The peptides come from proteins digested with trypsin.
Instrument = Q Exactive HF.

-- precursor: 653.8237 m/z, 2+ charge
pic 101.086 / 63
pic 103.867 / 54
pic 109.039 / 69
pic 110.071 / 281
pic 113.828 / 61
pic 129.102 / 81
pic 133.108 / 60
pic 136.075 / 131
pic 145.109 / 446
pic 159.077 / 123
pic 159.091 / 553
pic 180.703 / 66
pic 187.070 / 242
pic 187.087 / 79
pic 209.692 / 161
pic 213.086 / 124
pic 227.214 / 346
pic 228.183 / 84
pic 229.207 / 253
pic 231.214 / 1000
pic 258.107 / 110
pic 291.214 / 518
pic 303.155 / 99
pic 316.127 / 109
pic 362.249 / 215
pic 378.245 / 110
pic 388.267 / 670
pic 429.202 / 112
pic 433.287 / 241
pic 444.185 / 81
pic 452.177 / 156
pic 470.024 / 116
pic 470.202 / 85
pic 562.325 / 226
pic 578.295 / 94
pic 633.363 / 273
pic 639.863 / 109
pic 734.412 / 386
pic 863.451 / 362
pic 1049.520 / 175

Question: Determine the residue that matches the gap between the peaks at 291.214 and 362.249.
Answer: With a residue mass of 71.037, alanine (A) matches the gap of 71.035.

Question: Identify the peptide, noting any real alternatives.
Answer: DAAWETAEAAK[+144.1021]
Probability correct: 99%

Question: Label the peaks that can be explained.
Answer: imm. W at 159.091, y1 at 291.214, whole tag at 145.109, y6 at 734.412, y7 at 863.451, y5 at 633.363, b2 at 187.070, y3 at 433.287, y4 at 562.325, y2 at 362.249, y8 at 1049.520, a2 at 159.077, b3 at 258.107, internal WE at 316.127, b4 at 444.185